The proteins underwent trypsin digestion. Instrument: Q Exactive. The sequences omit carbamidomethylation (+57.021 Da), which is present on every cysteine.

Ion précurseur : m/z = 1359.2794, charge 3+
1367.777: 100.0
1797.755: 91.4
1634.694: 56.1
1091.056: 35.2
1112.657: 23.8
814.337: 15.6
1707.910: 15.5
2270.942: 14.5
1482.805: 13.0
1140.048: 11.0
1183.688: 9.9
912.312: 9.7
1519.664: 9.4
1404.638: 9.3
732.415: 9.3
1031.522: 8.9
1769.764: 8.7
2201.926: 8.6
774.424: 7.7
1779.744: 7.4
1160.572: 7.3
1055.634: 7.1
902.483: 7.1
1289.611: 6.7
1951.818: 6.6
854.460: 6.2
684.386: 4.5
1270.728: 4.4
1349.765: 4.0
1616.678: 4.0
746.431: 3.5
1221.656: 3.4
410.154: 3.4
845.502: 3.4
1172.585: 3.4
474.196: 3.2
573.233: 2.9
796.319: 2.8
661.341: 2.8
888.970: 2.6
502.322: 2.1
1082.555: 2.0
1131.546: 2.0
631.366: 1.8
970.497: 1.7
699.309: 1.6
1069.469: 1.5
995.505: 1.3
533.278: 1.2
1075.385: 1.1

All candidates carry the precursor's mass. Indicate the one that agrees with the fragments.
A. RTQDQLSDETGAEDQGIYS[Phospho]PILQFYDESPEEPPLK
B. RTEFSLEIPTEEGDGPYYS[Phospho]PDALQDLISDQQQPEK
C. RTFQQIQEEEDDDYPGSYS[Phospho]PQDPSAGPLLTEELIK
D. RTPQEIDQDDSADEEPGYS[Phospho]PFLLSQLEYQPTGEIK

Candidate C. Matched b and y ions per candidate: 0 for A, 0 for B, 27 for C and 0 for D.

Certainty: almost certain, 98%
Marked peaks:
502.322	y4
533.278	b4
631.366	y5
661.341	b5
684.386	y13^2+
732.415	y6
746.431	a6
774.424	b6
845.502	y7
854.460	y16^2+
888.970	y17-98^2+
902.483	b7
970.497	y18-98^2+
1031.522	b8
1055.634	y9
1091.056	y21-98^2+
1112.657	y10
1140.048	y21^2+
1160.572	b9
1172.585	y22-98^2+
1183.688	y11
1270.728	y12
1289.611	b10
1349.765	y13-18
1367.777	y13
1404.638	b11
1482.805	y14
1519.664	b12
1616.678	b13-18
1634.694	b13
1707.910	y16
1769.764	a14
1779.744	b14-18
1797.755	b14
1951.818	b16
2201.926	b18
2270.942	b19-98